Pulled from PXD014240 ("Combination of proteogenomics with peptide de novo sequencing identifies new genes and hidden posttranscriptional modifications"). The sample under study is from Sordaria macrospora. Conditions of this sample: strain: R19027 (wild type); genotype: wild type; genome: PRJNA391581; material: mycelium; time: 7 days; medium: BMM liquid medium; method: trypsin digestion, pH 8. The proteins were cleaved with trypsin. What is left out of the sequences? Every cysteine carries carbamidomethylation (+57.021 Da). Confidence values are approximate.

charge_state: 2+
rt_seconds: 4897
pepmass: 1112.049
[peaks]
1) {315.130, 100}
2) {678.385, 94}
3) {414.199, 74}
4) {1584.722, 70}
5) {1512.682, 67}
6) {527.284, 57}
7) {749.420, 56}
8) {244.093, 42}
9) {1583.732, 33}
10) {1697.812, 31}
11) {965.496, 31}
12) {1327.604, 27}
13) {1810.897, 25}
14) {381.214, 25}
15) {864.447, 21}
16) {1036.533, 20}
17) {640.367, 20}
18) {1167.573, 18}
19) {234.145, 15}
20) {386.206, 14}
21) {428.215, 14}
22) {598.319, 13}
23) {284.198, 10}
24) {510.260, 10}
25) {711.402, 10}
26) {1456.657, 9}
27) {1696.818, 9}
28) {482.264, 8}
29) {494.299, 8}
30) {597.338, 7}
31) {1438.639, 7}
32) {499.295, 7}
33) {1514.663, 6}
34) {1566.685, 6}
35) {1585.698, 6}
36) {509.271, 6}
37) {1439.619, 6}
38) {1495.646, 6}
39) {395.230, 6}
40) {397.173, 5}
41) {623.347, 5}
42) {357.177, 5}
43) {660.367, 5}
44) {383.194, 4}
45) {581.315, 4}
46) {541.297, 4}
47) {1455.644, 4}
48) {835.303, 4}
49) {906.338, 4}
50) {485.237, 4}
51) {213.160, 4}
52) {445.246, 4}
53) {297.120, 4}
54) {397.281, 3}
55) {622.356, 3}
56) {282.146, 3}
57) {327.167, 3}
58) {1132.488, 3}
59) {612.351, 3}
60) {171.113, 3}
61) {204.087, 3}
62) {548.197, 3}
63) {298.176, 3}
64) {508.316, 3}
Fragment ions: {"y_2": 234.145, "y_3": 381.214, "y_4": 494.299, "y_6": 678.385, "y_7": 749.420, "y_8": 864.447, "y_9": 965.496, "y_10": 1036.533, "y_11": 1167.573, "y_12": 1327.604, "y_14": 1512.682, "y_15": 1583.732, "y_16": 1696.818, "b_2": 244.093, "b_3": 315.130, "b_4": 414.199, "b_5": 527.284, "b_6": 640.367, "b_7": 711.402, "y_6-H2O": 660.367, "y_13-NH3": 1438.639, "y_14-NH3": 1495.646, "y_15-NH3": 1566.685, "b_3-H2O": 297.120, "b_4-NH3": 397.173, "b_5-H2O": 509.271, "b_5-NH3": 510.260, "b_6-H2O": 622.356, "b_6-NH3": 623.347, "b_14-H2O": 1456.657, "a_4": 386.206, "internal AV": 171.113, "internal VL": 213.160, "internal AVL": 284.198, "internal PSL": 298.176, "internal AVLI": 397.281, "internal PSLF": 445.246}
Suggested sequence: DQAVLIAGQCMATDAPSLFSK
Posterior probability: 0.99
Modified residues: only the fixed ones
Explained intensity: 77%
Backbone bonds with an ion: 16 of 20
From protein: propanoyl-CoA C-acyltransferase (SMACR_08249, A0A8S8ZMG0)
Location: 242-262
Species: Sordaria macrospora
Observed mass: 2222.083 Da